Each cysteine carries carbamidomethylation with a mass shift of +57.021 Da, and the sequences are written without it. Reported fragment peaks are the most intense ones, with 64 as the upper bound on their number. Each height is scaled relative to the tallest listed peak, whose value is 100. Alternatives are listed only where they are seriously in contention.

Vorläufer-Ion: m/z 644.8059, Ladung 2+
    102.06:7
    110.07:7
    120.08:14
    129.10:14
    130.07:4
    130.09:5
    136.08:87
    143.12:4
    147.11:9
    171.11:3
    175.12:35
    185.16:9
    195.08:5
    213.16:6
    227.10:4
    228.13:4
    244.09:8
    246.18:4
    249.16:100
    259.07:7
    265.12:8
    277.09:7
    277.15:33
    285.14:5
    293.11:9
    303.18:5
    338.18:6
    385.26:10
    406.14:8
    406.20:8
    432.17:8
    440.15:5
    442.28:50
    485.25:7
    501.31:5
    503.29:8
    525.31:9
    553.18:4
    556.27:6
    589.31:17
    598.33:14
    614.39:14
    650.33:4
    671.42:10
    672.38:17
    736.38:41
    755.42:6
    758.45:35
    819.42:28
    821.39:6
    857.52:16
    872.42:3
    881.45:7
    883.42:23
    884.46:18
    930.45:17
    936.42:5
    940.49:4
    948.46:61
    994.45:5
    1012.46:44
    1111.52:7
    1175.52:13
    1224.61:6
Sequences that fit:
* LYEM(ox)FM(ox)GPLR (confidence 99%)
Modifications: oxidation on M4 and oxidation on M6; Chemical formula: C58H89N13O16S2; Calculated monoisotopic mass: 1287.5992 Da; Precursor mass error: -1.5 ppm; Explained intensity: 67%; Bonds covered: 8 of 9; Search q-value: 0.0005
Interpreted peaks: 249.16 -> a2; 136.08 -> immonium Y; 948.46 -> y8-CH4SO; 442.28 -> y4; 1012.46 -> y8; 736.38 -> y6; 175.12 -> y1; 277.15 -> b2; 819.42 -> y7-CH4SO; 883.42 -> y7; 672.38 -> y6-CH4SO; 589.31 -> y5; 120.08 -> immonium F; 1175.52 -> y9; 385.26 -> y3; 293.11 -> int(YE); 525.31 -> y5-CH4SO; 406.20 -> b3; 265.12 -> int(YE-CO); 1111.52 -> y9-CH4SO; 102.06 -> immonium E; 259.07 -> int(EM(ox)-H2O); 277.09 -> int(EM(ox)); 994.45 -> y8-H2O; 440.15 -> int(YEM(ox))

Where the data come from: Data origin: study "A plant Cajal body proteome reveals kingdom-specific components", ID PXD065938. Material from Nicotiana benthamiana was analysed. The sample: material: leaf; extract: streptavidin-enriched biotinylated proteins; treatment: biotin labelling; method: Q Exactive HF, top7; pooled peak list. Digestion protease: trypsin. Note that fragments of known charge are reported as if singly charged.